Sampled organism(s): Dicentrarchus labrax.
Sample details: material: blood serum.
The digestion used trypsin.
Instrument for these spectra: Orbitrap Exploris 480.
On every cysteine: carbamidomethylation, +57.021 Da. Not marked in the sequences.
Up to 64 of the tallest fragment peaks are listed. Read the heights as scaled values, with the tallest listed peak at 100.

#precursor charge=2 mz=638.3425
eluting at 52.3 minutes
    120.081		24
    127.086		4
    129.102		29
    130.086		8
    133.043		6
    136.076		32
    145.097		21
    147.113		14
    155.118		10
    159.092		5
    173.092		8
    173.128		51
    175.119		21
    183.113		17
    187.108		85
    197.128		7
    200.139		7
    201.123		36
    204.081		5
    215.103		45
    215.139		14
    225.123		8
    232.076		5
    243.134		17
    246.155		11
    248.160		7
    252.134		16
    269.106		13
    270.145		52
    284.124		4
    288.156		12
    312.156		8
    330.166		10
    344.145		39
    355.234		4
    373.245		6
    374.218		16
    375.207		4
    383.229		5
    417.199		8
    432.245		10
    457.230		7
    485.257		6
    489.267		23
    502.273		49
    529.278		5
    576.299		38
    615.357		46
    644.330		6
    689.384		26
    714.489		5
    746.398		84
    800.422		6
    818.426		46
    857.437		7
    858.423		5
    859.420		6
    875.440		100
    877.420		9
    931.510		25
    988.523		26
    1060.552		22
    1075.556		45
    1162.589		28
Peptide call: LSDTLNDLEKK
Estimated probability: 0.99
Not ruled out: none
Error: -1.1 ppm; Explained intensity: 27%; Bonds covered: 6 of 10; Precursor neutral mass: 1274.670 Da
Annotated peaks: 129.102 y1-H2O; 130.086 y1-NH3; 147.113 y1; 173.128 a2; 183.113 b2-H2O; 201.123 b2; 288.156 a3; 312.156 int DTL-H2O; 330.166 int DTL; 417.199 b4; 529.278 y9-H2O(2+); 644.330 b6; 746.398 y6; 1075.556 y9; 1162.589 y10